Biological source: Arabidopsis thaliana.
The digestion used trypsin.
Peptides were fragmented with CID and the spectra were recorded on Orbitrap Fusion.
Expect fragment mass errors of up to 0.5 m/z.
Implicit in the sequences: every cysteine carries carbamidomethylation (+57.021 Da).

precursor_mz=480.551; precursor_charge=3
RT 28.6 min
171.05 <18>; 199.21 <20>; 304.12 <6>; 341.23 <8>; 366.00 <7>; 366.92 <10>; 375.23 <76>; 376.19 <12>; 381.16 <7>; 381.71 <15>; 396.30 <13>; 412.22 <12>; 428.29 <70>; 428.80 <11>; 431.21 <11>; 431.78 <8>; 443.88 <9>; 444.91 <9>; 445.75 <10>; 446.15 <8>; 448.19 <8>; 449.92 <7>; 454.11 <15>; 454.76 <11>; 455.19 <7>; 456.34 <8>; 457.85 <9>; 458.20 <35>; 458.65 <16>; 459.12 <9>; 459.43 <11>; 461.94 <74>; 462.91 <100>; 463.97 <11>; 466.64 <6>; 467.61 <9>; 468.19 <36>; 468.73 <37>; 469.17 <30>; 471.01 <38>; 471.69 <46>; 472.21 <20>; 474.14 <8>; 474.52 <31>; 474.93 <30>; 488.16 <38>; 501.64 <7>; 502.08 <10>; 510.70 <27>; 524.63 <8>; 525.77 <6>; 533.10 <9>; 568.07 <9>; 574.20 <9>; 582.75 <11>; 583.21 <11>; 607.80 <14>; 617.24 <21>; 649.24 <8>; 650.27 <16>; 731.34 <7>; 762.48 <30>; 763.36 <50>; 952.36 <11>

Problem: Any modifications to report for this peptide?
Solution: None to report.

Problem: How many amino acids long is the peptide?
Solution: Peptide length = 11 residues.

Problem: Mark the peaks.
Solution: 304.12 [y2 +ER] | 375.23 [y3 +A] | 488.16 [y4 +I] | 617.24 [y5 +E] | 731.34 [y6 +N] | 366.00 [y6^2+] | 448.19 [y7^2+ +Y] | 583.21 [y9^2+ +NR] | 412.22 [b6^2+] | 952.36 [b7 +E] | 533.10 [b8^2+ +I] | 474.52 [precursor-H2O^3+] | 376.19 [y3 M+1]

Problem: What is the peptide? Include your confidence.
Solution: {"CDNRYNEIAER": "secure, 99%"}